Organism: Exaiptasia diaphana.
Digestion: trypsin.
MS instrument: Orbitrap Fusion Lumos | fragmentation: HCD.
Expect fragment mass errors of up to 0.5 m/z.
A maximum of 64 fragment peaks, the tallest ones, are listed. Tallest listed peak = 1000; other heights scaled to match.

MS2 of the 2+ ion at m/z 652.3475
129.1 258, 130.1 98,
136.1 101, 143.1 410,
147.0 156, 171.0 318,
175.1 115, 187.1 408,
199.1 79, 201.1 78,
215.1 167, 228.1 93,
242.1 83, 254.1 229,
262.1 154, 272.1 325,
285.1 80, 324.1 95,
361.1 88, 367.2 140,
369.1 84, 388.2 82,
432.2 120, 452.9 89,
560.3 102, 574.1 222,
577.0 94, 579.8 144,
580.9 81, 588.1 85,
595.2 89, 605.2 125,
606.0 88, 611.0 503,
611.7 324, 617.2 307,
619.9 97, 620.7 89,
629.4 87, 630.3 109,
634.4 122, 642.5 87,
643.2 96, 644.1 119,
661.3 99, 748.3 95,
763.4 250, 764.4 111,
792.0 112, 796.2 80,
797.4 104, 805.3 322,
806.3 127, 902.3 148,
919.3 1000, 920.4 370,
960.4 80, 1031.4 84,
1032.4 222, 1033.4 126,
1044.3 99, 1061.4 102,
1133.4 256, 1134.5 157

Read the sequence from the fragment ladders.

The precursor is at m/z 652.3475, its charge is 2+, and its neutral mass is 1302.680 Da.

Stepping through the y ions from the C-terminus, beginning from water plus a proton (19.018):
y1 147.0: +128.0 = K/Q
y2 262.1: +115.1 = D
y3 361.1: +99.0 = V
y4 432.2: +71.1 = A
y5 560.3: +128.1 = K/Q
y6 661.3: +101.0 = T
y7 748.3: +87.0 = S
y8 805.3: +57.0 = G
y9 919.3: +114.0 = N
y10 1032.4: +113.1 = L/I
y11 1133.4: +101.0 = T
Spacing between the final y ion and MH+: 170.3 = perhaps A + V, or G + L/I (order unknown)

With a proton (1.007) as the starting point, the b ladder from the N-terminus reads:
b2 171.0: +170.0 = perhaps A + V, or G + L/I (order unknown)
b3 272.1: +101.1 = T

Partial sequence: [170.0]TLNGST(K/Q)AVD(K/Q). Any L could be I.

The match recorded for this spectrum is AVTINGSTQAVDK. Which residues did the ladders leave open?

Gap 170.0 -> AV (170.106)
Peptide mass: 1302.678 Da (calculated).

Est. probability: 0.99
Identified fragments: 919.3: y9, 143.1: a2, 920.4: y9 iso1, 272.1: b3, 805.3: y8, 171.0: b2, 617.2: y12++, 129.1: y1-H2O, 1133.4: y11, 254.1: b3-H2O, 1032.4: y10, 1134.5: y11 iso1, 147.0: y1, 262.1: y2, 902.3: y9-NH3, 367.2: b4-H2O, 806.3: y8 iso1, 1033.4: y10 iso1, 432.2: y4, 560.3: y5, 661.3: y6, 748.3: y7, 361.1: y3